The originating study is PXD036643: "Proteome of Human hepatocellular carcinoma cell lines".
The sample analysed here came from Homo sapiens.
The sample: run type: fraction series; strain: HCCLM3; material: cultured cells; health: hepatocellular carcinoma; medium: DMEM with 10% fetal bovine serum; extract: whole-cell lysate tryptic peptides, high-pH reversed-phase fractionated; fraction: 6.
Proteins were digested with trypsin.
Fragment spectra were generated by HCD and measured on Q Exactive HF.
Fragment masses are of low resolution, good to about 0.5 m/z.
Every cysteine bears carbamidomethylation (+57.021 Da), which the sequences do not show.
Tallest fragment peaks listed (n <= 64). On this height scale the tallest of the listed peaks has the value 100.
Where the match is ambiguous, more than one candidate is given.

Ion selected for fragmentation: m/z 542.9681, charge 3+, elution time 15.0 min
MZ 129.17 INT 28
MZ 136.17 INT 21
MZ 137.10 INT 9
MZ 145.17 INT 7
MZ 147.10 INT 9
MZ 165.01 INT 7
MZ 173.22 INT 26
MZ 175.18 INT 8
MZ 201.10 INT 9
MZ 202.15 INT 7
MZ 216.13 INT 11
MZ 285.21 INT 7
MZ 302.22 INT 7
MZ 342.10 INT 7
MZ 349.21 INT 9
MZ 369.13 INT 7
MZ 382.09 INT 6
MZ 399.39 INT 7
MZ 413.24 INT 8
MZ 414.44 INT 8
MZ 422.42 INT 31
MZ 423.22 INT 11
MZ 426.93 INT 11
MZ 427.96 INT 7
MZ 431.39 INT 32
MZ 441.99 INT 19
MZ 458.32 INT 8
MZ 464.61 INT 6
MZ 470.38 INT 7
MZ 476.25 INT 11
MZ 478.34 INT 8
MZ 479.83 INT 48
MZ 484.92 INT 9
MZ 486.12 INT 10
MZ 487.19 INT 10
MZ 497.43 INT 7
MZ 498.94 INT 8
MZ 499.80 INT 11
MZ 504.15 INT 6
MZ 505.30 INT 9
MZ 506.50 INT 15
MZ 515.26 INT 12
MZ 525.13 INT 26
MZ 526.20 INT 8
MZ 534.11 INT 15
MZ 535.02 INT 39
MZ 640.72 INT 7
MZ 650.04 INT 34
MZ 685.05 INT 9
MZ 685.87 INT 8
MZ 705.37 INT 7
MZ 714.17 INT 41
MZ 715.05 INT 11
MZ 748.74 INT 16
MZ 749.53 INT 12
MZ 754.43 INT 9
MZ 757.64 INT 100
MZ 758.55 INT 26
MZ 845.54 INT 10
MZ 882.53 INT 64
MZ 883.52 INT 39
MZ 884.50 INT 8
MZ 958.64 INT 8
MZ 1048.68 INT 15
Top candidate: ISGASNSKPNRPSLAK
Est. probability: 0.99
Chemical formula: C68H119N23O23; Calculated mass: 1625.8849 Da; Precursor mass error: -1.5 ppm; Explained intensity: 37%; Cleavages seen: 6 of 15; Observed mass: 1625.882 Da
Annotated peaks: y1-H2O = 129.17, y1 = 147.10, a2 = 173.22, b2 = 201.10, y8++ = 441.99, y5 = 515.26, y12++ = 650.04, y14++ = 714.17, y15++ = 757.64, y8 = 882.53, y8 13C = 883.52